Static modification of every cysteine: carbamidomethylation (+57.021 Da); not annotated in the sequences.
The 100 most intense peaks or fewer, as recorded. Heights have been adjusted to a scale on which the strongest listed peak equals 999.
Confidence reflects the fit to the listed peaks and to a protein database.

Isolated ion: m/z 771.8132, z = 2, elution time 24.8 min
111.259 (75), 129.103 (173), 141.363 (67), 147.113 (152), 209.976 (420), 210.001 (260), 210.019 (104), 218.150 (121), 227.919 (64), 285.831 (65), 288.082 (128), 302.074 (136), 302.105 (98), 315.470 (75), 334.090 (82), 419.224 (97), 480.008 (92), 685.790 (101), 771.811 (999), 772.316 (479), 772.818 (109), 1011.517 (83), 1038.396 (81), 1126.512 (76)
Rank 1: GDDEDDSDKFSNAK
Posterior probability: 0.90
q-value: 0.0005
Residues the ladder does not order: G1-D2, D5-F10, S11-N12
Fragment ions:
ion	m/z
precursor 2+	771.81
precursor 2+ isotope	772.32
y1-H2O	129.10
y1	147.11
b3	288.08
y2	218.15
precursor 2+ 2nd isotope	772.82
y12 2+	685.79
y4	419.22
y10	1126.51

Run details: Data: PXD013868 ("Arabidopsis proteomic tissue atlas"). Sample origin: Arabidopsis thaliana. Digestion protease: trypsin. For these measurements the instrument was Q Exactive HF and fragmentation was done by HCD.